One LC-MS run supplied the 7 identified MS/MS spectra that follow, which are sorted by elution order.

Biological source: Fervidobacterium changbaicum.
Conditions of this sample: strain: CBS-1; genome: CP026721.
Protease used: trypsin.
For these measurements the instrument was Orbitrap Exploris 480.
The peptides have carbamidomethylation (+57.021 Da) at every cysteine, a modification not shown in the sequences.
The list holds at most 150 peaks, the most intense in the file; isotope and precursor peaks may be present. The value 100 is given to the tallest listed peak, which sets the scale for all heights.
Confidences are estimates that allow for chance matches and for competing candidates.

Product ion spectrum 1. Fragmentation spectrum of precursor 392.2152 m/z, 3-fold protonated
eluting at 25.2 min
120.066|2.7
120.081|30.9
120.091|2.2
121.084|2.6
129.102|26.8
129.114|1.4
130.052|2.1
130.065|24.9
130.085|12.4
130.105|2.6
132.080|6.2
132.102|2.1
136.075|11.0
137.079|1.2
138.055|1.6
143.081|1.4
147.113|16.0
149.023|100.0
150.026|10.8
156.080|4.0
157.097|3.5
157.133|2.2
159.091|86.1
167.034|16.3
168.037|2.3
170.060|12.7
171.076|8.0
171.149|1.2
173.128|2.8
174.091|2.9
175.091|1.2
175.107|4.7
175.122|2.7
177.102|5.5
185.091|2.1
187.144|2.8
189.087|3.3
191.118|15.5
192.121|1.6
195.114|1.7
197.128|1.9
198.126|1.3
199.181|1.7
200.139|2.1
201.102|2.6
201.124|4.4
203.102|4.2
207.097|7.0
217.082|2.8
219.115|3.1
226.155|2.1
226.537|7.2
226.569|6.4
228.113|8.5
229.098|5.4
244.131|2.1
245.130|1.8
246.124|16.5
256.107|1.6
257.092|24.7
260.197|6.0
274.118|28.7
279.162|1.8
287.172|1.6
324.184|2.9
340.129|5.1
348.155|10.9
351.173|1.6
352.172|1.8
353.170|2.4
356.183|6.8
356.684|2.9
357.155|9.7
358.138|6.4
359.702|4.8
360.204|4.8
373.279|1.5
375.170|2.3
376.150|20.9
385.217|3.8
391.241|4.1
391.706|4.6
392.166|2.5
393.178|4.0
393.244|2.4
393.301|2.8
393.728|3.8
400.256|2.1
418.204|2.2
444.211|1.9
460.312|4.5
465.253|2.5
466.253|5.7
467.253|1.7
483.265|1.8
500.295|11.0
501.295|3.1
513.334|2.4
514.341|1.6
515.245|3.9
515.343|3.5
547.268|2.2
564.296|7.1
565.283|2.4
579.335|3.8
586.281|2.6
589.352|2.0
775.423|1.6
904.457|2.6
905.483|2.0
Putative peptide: AAKEDAESIIK, probability 90%
PTMs: none
Precursor mass error: -0.3 ppm
Bonds covered: 9 of 10
What each peak is:
129.102: y1-H2O
147.113: y1
130.085: y1-NH3
260.197: y2
460.312: y4
515.245: b5
187.144: y3++
586.281: b6
904.457: y8
589.352: y5
775.423: y7
373.279: y3
143.081: b2

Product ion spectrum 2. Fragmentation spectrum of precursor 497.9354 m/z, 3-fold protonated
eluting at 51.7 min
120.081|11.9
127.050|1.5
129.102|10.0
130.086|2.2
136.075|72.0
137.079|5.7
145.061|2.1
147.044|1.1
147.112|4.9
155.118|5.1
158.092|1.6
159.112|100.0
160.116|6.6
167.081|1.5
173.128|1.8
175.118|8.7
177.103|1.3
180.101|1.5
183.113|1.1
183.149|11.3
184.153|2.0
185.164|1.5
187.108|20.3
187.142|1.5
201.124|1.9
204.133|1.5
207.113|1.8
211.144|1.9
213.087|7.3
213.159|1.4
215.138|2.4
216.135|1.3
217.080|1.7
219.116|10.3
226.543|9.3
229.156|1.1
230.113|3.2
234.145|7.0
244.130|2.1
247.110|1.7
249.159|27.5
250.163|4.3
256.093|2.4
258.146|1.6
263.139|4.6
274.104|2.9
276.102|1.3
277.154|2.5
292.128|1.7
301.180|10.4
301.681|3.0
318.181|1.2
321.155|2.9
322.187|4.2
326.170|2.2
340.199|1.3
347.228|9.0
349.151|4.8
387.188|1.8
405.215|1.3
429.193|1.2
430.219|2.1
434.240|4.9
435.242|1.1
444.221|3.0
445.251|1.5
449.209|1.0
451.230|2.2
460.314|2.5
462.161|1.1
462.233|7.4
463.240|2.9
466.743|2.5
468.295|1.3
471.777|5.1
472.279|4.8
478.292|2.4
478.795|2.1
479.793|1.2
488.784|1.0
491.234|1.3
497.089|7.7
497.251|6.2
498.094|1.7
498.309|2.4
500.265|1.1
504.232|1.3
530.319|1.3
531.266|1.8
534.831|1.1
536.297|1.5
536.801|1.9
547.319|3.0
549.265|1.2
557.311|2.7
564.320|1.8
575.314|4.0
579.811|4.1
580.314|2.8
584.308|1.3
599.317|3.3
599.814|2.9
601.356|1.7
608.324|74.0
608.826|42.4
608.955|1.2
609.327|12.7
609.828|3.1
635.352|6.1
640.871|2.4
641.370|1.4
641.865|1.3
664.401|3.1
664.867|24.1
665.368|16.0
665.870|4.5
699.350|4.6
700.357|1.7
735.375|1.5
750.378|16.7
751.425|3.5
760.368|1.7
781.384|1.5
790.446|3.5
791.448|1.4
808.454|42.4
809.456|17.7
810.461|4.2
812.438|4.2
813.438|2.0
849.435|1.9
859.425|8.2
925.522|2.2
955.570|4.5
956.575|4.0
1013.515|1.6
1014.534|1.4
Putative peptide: YLGSELIDRGNVR, probability 99%
PTMs: none
Precursor mass error: +0.2 ppm
Bonds covered: 8 of 12
What each peak is:
608.324: y11++
136.075: imm(Y)
608.826: y11++ 13C
249.159: a2
664.867: y12++
665.368: y12++ 13C
609.327: y11++ 13C2
301.180: y5++
175.118: y1
137.079: imm(Y) 13C
471.777: y8++
472.279: y8++ 13C
699.350: y6-NH3
665.870: y12++ 13C2
250.163: a2 13C
812.438: y7-NH3
579.811: y10++
599.317: y11-H2O++
609.828: y11++ 13C3
301.681: y5++ 13C
274.104: internal-GSE
599.814: y11-H2O++ 13C
580.314: y10++ 13C
277.154: b2
256.093: internal-GSE-H2O
925.522: y8-NH3
813.438: y7-NH3 13C
536.801: y9++ 13C
387.188: internal-LGSE
601.356: y5
700.357: y6-NH3 13C
158.092: y1-NH3
258.146: internal-LGS
536.297: y9++
445.251: y4

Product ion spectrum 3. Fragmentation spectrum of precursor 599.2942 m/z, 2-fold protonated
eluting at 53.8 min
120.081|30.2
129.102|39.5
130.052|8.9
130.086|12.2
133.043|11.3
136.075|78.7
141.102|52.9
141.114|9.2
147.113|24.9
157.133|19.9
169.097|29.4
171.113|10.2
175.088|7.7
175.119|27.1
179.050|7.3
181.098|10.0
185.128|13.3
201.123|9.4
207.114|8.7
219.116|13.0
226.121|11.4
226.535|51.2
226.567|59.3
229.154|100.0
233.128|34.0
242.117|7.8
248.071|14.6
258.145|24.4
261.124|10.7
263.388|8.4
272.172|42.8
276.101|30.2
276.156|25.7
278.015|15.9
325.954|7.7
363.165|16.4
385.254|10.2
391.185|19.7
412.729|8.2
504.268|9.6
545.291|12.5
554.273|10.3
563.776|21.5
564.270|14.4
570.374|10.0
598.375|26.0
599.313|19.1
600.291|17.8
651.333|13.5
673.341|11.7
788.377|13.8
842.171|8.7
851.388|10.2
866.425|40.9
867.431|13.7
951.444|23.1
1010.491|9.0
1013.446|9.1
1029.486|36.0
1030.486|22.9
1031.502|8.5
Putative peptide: APYSQFIDEK, probability 99%
PTMs: none
Precursor mass error: +2.1 ppm
Bonds covered: 8 of 9
What each peak is:
136.075: imm(Y)
141.102: a2
866.425: y7
129.102: y1-H2O
1029.486: y8
120.081: imm(F)
169.097: b2
276.156: y2
147.113: y1
258.145: y2-H2O
1030.486: y8 13C
563.776: y9++
391.185: y3
363.165: internal-SQF
867.431: y7 13C
651.333: y5
130.086: y1-NH3
504.268: y4

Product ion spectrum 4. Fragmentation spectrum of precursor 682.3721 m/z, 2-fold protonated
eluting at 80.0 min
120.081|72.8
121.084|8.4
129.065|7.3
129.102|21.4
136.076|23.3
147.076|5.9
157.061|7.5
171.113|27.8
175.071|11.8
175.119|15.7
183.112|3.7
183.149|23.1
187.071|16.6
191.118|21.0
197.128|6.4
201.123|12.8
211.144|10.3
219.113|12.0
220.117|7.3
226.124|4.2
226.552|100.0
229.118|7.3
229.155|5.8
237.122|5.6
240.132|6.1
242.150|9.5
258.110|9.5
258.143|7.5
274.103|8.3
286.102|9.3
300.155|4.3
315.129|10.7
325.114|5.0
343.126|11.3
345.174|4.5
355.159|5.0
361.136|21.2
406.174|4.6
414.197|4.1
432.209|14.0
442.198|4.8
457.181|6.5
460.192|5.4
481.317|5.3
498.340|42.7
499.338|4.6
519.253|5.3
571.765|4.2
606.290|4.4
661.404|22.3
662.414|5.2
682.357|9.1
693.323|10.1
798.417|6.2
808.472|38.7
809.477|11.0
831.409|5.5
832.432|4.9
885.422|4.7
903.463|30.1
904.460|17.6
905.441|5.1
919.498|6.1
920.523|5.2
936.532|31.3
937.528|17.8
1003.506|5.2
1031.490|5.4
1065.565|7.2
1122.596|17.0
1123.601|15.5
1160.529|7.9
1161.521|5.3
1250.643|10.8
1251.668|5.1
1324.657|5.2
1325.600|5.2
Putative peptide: LGAGEQFYPLLR, probability 99%
PTMs: none
Precursor mass error: +0.0 ppm
Bonds covered: 9 of 11
What each peak is:
120.081: imm(F)
498.340: y4
808.472: y6
936.532: y7
171.113: b2
136.076: imm(Y)
661.404: y5
937.528: y7 13C
1122.596: y9
175.119: y1
1123.601: y9 13C
809.477: y6 13C
1250.643: y11
315.129: internal-GEQ
242.150: b3
258.110: internal-AGE
121.084: imm(F) 13C
1065.565: y8
919.498: y7-NH3
481.317: y4-NH3
662.414: y5 13C

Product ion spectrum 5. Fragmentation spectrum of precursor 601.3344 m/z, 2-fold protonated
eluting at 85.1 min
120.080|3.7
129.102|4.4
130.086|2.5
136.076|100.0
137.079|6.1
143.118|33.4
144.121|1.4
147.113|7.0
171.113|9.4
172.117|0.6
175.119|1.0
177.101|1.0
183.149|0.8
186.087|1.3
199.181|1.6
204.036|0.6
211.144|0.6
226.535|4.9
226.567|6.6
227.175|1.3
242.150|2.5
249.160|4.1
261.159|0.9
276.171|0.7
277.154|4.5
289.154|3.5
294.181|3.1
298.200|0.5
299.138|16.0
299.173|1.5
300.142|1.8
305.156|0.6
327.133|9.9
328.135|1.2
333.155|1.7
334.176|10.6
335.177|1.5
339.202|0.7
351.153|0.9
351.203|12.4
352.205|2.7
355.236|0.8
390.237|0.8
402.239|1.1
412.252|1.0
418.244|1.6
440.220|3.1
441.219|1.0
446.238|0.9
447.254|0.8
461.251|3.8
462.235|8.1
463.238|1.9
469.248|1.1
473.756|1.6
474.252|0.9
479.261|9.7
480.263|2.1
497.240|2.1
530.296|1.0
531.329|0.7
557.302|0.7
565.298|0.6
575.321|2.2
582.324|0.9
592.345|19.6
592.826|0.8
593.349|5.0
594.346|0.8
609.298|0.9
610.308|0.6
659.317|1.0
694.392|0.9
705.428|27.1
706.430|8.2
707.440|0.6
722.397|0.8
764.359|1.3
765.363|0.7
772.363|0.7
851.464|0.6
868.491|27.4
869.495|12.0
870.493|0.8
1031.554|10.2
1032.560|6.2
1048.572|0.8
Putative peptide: GLYYIIQGFK, probability 99%
PTMs: none
Precursor mass error: -0.0 ppm
Bonds covered: 8 of 9
What each peak is:
136.076: imm(Y)
143.118: a2
868.491: y7
705.428: y6
592.345: y5
299.138: internal-YY-CO
351.203: y3
869.495: y7 13C
334.176: b3
1031.554: y8
327.133: internal-YY
479.261: y4
171.113: b2
706.430: y6 13C
462.235: y4-NH3
147.113: y1
1032.560: y8 13C
137.079: imm(Y) 13C
593.349: y5 13C
277.154: y2-NH3
129.102: y1-H2O
461.251: y4-H2O
120.080: imm(F)
440.220: internal-LYY
294.181: y2
352.205: y3 13C
130.086: y1-NH3
242.150: internal-IQ
575.321: y5-NH3
497.240: b4
480.263: y4 13C
463.238: y4-NH3 13C
300.142: internal-YY-CO 13C
333.155: internal-QGF
199.181: internal-II-CO
299.173: internal-IQG
335.177: b3 13C
144.121: a2 13C
227.175: internal-II
186.087: internal-QG
328.135: internal-YY 13C
469.248: a4
441.219: internal-LYY 13C
412.252: internal-IIQG
446.238: internal-IQGF
355.236: internal-IIQ
592.826: precursor-NH3++
390.237: internal-YII
870.493: y7 13C2
276.171: y2-H2O
851.464: b7
707.440: y6 13C2
172.117: b2 13C

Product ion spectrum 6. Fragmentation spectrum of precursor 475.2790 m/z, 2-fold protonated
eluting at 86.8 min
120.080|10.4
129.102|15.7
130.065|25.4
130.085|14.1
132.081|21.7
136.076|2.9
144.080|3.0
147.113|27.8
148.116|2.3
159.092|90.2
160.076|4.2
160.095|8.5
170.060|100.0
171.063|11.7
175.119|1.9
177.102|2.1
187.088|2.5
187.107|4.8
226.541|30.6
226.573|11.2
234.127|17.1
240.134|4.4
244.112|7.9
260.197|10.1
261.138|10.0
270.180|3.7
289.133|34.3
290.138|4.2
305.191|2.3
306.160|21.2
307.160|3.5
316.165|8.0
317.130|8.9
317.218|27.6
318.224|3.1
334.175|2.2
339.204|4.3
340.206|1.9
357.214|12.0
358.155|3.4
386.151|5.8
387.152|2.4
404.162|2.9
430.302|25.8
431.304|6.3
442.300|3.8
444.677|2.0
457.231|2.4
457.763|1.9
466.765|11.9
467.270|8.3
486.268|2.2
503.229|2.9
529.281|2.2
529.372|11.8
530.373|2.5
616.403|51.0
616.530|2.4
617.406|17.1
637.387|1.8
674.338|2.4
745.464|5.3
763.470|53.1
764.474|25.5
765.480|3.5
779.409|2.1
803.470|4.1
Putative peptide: WFSVLGLK, probability 99%
PTMs: none
Precursor mass error: +0.2 ppm
Bonds covered: 7 of 7
What each peak is:
159.092: imm(W)
763.470: y7
616.403: y6
147.113: y1
317.218: y3
430.302: y4
764.474: y7 13C
306.160: a2
617.406: y6 13C
129.102: y1-H2O
130.085: y1-NH3
357.214: internal-SVLG
466.765: precursor-NH3++
529.372: y5
120.080: imm(F)
260.197: y2
160.095: imm(W) 13C
467.270: precursor-NH3++ 13C
316.165: internal-FSV-H2O
431.304: y4 13C
745.464: y7-H2O
187.107: internal-SV
270.180: internal-VLG
765.480: y7 13C2
307.160: a2 13C
318.224: y3 13C
530.373: y5 13C
148.116: y1 13C
334.175: internal-FSV

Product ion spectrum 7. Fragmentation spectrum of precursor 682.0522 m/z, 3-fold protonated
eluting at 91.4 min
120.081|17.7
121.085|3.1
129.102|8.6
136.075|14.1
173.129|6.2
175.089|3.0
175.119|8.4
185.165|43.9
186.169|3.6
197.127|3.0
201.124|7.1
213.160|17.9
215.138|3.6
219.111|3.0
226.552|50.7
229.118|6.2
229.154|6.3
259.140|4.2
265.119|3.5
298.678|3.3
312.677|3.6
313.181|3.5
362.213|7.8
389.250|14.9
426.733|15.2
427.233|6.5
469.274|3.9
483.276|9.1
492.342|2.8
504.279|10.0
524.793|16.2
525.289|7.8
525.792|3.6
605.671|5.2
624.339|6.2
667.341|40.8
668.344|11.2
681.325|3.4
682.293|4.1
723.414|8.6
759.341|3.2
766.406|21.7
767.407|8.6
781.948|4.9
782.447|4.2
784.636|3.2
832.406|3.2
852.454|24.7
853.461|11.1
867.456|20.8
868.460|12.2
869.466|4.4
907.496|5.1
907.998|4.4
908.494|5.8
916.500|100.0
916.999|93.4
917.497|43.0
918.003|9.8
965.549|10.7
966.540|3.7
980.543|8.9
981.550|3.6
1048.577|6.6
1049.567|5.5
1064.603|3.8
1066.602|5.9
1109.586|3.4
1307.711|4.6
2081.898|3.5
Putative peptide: LVPGDRVVVELTVYDLTR, probability 99%
PTMs: none
Precursor mass error: -0.8 ppm
Bonds covered: 11 of 17
What each peak is:
916.500: y16++
916.999: y16++ 13C
185.165: a2
917.497: y16++ 13C2
667.341: y5
766.406: y6
867.456: y7
213.160: b2
389.250: y3
136.075: imm(Y)
868.460: y7 13C
668.344: y5 13C
504.279: y4
918.003: y16++ 13C3
980.543: y8
767.407: y6 13C
175.119: y1
201.124: internal-TV
173.129: internal-TV-CO
229.118: internal-VE
908.494: y16-H2O++ 13C2
907.496: y16-H2O++
781.948: y13++
1307.711: y11
907.998: y16-H2O++ 13C
869.466: y7 13C2
259.140: y2-NH3
782.447: y13++ 13C
1064.603: b10
186.169: a2 13C
215.138: internal-LT
981.550: y8 13C
1109.586: y9
197.127: internal-VP